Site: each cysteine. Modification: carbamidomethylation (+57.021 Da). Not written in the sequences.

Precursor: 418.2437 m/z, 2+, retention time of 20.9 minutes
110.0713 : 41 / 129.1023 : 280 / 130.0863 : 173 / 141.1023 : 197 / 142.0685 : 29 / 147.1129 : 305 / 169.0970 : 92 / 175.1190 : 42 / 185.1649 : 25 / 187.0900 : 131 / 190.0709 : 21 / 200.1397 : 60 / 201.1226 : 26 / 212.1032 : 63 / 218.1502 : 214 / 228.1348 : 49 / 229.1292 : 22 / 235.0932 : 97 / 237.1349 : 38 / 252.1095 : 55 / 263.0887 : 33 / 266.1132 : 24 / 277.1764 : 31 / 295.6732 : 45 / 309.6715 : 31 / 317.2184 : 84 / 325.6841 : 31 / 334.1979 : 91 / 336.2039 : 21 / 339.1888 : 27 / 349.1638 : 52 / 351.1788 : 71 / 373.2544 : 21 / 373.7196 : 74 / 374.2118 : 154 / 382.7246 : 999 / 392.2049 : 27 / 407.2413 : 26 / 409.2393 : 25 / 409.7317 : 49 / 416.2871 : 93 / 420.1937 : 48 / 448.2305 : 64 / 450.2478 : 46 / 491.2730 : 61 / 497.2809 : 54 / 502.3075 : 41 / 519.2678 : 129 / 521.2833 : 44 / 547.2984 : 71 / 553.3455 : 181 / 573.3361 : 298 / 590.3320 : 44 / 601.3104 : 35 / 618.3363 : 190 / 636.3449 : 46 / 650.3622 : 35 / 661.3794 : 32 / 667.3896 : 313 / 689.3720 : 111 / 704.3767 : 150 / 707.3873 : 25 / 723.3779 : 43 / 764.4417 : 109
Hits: {"AKMTSVAK": "75%"}
Interpreted peaks:
- 382.7246: y7²⁺
- 147.1129: y1
- 129.1023: y1-H2O
- 218.1502: y2
- 618.3363: b6
- 130.0863: y1-NH3
- 374.2118: y7-NH3²⁺
- 519.2678: b5
- 689.3720: b7
- 764.4417: y7
- 317.2184: y3
- 373.7196: y7-H2O²⁺
- 448.2305: int KMTS
- 491.2730: a5
- 200.1397: b2
- 409.7317: precursor-NH3²⁺
- 636.3449: y6
- 601.3104: b6-NH3
- 661.3794: a7
- 309.6715: b6²⁺
- 201.1226: y2-NH3
- 409.2393: precursor-H2O²⁺

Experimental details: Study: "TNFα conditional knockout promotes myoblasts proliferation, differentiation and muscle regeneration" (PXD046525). Sample from Mus musculus. The sample: material: primary myoblasts; genotype: floxed control (Tnf flox); time: 2 days differentiation; extract: nuclear protein fraction. Cleavage enzyme: trypsin. Fragmentation by HCD; spectra measured on Orbitrap Exploris 480.